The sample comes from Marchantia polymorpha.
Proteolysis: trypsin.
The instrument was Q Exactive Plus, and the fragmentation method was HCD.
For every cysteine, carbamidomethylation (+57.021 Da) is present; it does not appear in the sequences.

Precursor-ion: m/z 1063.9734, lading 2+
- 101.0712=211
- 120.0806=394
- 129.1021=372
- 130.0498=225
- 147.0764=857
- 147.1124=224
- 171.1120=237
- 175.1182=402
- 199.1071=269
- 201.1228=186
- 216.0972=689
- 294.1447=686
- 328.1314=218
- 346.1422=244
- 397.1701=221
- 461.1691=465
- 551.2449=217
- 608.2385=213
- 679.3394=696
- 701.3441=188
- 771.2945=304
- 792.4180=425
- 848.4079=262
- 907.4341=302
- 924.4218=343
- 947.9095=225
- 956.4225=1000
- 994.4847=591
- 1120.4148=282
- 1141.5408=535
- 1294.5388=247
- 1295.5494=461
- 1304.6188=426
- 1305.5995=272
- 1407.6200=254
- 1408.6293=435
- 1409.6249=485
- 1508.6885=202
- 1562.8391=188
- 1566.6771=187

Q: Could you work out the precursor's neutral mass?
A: 2125.932 Da, calculated as (m/z − 1.00728) × 2.

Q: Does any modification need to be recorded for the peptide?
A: Yes, modified as follows: oxidation on M5.

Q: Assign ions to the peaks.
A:
| m/z | ion |
|---|---|
| 956.4225 | y15^2 |
| 147.0764 | y1 |
| 679.3394 | y5 |
| 216.0972 | b2 |
| 294.1447 | y2 |
| 994.4847 | y8 |
| 1141.5408 | y9 |
| 461.1691 | int. PTM(+15.99)D |
| 1304.6188 | y10 |
| 792.4180 | y6 |
| 120.0806 | immonium F |
| 924.4218 | y15-64^2 |
| 771.2945 | int. PTM(+15.99)DFY |
| 199.1071 | int. PT |
| 346.1422 | int. PTM(+15.99) |
| 171.1120 | int. PT-28 |
| 947.9095 | y15-17^2 |
| 130.0498 | y1-17 |
| 397.1701 | b4-17 |
| 328.1314 | int. PTM(+15.99)-18 |
| 551.2449 | y4 |
| 608.2385 | int. PTM(+15.99)DF |
| 101.0712 | immonium Q |

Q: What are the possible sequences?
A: TNPTM(+15.99)DFYFSDIKQEFQ (prob. 99%)

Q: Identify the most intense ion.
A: You are looking at y15^2 at m/z 956.4225, which corresponds to the last 15 residues (PTMDFYFSDIKQEFQ), charge 2+.

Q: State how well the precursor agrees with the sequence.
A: We calculate m/z 1063.9724, so the error is +0.9 ppm.

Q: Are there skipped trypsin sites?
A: 1, after K13.

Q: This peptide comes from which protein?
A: Tyrosinase copper-binding domain-containing protein (Mp_6g19040, A0AAF6BTN5), residues 604 to 620; the same sequence is also encoded elsewhere (other genes: 1).